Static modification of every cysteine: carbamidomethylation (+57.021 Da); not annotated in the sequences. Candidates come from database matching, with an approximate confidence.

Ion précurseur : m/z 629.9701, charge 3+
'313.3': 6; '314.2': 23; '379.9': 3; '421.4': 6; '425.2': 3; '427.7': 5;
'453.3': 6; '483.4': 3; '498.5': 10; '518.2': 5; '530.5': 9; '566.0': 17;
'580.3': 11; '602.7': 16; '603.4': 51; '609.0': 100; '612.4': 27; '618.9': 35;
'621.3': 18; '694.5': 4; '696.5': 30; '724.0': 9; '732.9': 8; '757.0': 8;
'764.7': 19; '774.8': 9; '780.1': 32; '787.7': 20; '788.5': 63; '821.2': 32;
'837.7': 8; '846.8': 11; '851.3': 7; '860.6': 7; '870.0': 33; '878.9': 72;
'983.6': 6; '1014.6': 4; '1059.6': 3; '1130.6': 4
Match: K(+4)DLHFLM(ox)ECNHEYK(+4)
Estimated probability: 0.99
Molecular formula: C82H114[2H]8N22O25S2
Calculated mass: 1886.8895 Da
Intensity explained: 24%
Bond coverage: 9 of 13
Source protein: Sorting nexin-9 (SNX9, Q9Y5X1)
Precursor neutral mass: 1886.888 Da
Order not fixed by the main ion series: K1-D2, F5-L6, H11-E12, Y13-K14
Interpreted peaks: 314.2 y2 | 379.9 b6^2 | 425.2 y3-H2O | 427.7 y6^2 | 453.3 b7^2 | 483.4 y7-H2O^2 | 498.5 b4 | 518.2 b8^2 | 566.0 y8^2 | 580.3 y4 | 694.5 y5 | 764.7 y11^2 | 787.7 b12^2 | 821.2 y12^2 | 860.6 b13-H2O^2 | 983.6 y7 | 1130.6 y8

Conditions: Biological source: Homo sapiens. Sample conditions: strain: Flp-In T-REx 293; material: cells; time: 3 h induction. The protease here was trypsin. The data come from LTQ Orbitrap Elite. Expect fragment mass errors of up to 0.5 m/z.